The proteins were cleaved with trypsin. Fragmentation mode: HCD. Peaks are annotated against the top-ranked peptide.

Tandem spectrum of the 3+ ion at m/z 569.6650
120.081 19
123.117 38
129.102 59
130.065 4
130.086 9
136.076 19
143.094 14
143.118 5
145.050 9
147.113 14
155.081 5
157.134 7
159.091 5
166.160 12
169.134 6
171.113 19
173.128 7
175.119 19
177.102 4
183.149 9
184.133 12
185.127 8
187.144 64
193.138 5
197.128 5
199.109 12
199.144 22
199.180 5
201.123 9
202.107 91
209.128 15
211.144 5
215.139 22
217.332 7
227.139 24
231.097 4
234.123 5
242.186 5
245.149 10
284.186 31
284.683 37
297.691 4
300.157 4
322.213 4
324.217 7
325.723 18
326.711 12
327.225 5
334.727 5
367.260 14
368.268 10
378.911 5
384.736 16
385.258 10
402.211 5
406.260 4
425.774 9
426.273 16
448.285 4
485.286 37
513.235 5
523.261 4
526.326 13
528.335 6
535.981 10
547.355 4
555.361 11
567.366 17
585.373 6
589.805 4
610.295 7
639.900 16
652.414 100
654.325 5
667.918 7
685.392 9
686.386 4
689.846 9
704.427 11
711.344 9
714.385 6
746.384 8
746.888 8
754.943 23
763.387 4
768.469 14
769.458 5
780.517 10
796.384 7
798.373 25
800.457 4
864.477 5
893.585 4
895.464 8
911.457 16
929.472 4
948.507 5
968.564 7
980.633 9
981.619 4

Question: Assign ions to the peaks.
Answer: y1 at 175.119, y3 at 385.258, y5 at 555.361, y6 at 652.414, y6^2+ at 326.711, y7 at 780.517, y8 at 893.585, y9 at 980.633, y10^2+ at 547.355, y13^2+ at 639.900, y14^2+ at 704.427, y15^2+ at 754.943, y16^3+ at 535.981, b2 at 199.109, b3 at 300.157, b9-H2O at 796.384, a2 at 171.113, int. SLKP at 426.273

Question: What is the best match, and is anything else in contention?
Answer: {"TPTEGGALSLKPGLPIR": "99%"}